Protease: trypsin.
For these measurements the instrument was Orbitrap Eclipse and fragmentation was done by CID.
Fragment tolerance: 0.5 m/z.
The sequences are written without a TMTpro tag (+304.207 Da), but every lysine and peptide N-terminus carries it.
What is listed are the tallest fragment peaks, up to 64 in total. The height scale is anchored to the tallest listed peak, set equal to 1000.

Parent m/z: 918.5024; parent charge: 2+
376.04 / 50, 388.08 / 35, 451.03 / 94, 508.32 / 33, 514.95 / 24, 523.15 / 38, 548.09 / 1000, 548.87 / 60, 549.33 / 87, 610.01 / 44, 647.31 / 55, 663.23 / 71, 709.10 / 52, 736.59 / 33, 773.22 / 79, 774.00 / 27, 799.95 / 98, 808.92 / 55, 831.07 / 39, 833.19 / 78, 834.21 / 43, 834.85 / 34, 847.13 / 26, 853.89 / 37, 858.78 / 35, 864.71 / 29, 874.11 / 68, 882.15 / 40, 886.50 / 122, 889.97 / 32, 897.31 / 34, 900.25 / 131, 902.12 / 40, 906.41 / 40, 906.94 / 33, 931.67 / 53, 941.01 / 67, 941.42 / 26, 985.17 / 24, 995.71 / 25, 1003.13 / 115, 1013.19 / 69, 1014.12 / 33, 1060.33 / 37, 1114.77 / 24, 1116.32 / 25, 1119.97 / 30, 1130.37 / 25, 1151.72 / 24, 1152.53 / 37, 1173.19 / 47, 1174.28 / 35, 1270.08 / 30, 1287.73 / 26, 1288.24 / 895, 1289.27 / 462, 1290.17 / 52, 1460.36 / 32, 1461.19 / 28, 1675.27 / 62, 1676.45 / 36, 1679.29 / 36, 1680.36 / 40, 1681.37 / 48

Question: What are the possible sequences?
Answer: AFSYTEGLDPK
Chance of being right: 0.99

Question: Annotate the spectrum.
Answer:
mz,ion
548.09,y2
1288.24,b9
1289.27,b9 M+1
1003.13,b6
451.03,y1
773.22,b4
833.19,y5
663.23,y3
874.11,b5
376.04,b1
1173.19,b8
610.01,b3
834.21,y5 M+1
523.15,b2
1060.33,b7
1174.28,b8 M+1
1460.36,y10
1461.19,y10 M+1
985.17,b6-H2O

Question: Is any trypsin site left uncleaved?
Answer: No.